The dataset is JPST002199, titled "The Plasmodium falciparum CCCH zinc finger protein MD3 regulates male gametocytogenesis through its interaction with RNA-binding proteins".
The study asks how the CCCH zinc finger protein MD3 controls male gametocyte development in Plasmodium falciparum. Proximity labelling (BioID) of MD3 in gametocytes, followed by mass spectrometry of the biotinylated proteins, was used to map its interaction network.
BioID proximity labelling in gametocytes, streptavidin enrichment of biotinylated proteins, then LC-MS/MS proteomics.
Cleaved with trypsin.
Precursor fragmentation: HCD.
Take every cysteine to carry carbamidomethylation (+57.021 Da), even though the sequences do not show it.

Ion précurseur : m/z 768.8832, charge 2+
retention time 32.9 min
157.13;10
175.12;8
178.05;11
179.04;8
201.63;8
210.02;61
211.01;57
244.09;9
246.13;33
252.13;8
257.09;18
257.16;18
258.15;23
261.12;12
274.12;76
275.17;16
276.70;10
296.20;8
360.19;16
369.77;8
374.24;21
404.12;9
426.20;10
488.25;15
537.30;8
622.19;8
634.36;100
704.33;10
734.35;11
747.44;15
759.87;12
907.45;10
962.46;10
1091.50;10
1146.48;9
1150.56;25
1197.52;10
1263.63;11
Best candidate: LCINECIPYVQK
Probability correct: 99%
Elemental formula: C67H109N17O20S2 | Error: +2.7 ppm | Cleavages seen: 8 of 11 | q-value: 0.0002 | Order taken from the database: L1-C2, N4-E5, Q11-K12
Fragment ions:
  244.09 int(NE)
  246.13 a2
  258.15 y2-17
  261.12 int(PY)
  274.12 b2
  275.17 y2
  360.19 int(PYV)
  374.24 y3
  404.12 int(NEC)
  537.30 y4
  634.36 y5
  747.44 y6
  759.87 prec-18^2+
  907.45 y7
  1146.48 b9-17
  1150.56 y9
  1263.63 y10